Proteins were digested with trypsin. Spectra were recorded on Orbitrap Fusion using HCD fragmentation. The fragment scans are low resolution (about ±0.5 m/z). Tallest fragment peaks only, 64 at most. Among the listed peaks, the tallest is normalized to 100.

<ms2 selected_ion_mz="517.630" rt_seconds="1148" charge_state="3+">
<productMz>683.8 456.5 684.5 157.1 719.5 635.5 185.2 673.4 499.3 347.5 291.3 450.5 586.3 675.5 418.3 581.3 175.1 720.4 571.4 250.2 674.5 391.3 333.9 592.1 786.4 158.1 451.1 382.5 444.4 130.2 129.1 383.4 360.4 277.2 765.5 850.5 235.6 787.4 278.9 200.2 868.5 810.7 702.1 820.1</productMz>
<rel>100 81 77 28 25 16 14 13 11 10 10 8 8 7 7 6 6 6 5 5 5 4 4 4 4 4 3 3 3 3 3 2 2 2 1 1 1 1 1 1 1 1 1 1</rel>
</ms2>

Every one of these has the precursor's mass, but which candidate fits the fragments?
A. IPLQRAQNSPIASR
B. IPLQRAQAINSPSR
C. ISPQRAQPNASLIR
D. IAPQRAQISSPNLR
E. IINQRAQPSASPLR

D; IAPQRAQISSPNLR.

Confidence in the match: confident
Peaks accounted for:
683.8  y12^2
456.5  y12^3
157.1  y1-18 or a2
719.5  y13^2
635.5  y11^2
185.2  b2
673.4  y6
499.3  y4
586.3  y5
175.1  y1
571.4  y10^2
250.2  y4^2
674.5  y6 13C
786.4  y7
765.5  b7
787.4  y7 13C